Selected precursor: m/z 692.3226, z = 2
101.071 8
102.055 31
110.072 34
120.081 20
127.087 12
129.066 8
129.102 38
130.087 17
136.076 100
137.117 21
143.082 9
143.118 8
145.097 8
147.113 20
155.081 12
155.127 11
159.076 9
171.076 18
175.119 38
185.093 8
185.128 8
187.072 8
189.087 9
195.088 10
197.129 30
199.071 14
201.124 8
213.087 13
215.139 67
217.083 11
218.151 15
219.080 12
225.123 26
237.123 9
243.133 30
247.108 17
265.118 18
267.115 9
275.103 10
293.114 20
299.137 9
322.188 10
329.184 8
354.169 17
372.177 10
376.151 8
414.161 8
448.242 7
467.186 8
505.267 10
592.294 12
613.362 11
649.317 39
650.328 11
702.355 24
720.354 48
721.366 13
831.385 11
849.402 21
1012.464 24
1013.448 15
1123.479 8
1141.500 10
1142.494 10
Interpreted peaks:
| m/z | ion |
|---|---|
| 101.071 | int(AG-CO) |
| 102.055 | a1 |
| 129.066 | int(AG) |
| 129.102 | y1-H2O |
| 130.087 | y1-NH3 |
| 136.076 | immonium Y |
| 147.113 | y1 |
| 159.076 | int(GT) |
| 201.124 | y2-NH3 |
| 215.139 | a2 |
| 218.151 | y2 |
| 225.123 | b2-H2O |
| 243.133 | b2 |
| 265.118 | int(EY-CO) |
| 275.103 | int(EY-H2O) |
| 293.114 | int(EY) |
| 329.184 | y3-H2O |
| 354.169 | b3-H2O |
| 372.177 | b3 |
| 448.242 | y4 |
| 505.267 | y5 |
| 592.294 | y6 |
| 649.317 | y7 |
| 720.354 | y8 |
| 831.385 | y9-H2O |
| 849.402 | y9 |
| 1012.464 | y10 |
| 1123.479 | y11-H2O |
| 1141.500 | y11 |
| 1142.494 | y11 13C |
Sequence: ELEYEAGSGTEAK
Confidence: confident, 99%
Runners-up: none
Chemical formula: C58H90N14O25
Monoisotopic mass: 1382.6202 Da
Error: +7.6 ppm
Explained intensity: 59%
Cleavages seen: 10 of 12
Protein's organism: Homo sapiens
Measured neutral mass: 1382.631 Da

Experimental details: The sample originates from Homo sapiens. Experimental condition: material: breast tumour tissue (FFPE) spiked with super-SILAC mix. Cleaved with trypsin. Fragmentation = HCD.